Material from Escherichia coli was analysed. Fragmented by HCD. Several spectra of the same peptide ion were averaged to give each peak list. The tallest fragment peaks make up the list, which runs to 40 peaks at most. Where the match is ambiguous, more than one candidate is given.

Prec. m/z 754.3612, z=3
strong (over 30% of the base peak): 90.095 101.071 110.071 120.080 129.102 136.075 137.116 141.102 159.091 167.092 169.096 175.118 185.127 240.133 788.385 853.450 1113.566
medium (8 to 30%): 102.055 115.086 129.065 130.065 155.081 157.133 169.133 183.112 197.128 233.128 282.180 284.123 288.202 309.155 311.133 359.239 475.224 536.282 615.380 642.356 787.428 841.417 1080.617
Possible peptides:
1. LQ[Deamidated]KNEC[Carbamidomethyl]QVM[Oxidation]PYPNPADIAR, very weak
2. LQKN[Deamidated]EC[Carbamidomethyl]QVM[Oxidation]PYPNPADIAR, very weak
3. LQKNEC[Carbamidomethyl]Q[Deamidated]VM[Oxidation]PYPNPADIAR, very weak
Protein match: Dipeptide-binding protein (dppA, P23847); Residues: 257-275; Protein's organism: Escherichia coli
Peak assignments (first sequence): y1 (175.118) | y3 (359.239) | y6 (642.356) | y8 (853.450) | y10 (1113.566) | PAD internal (284.123) | PNP internal (309.155) | Imm-Q (101.071) | Imm-E (102.055) | Imm-Y (136.075)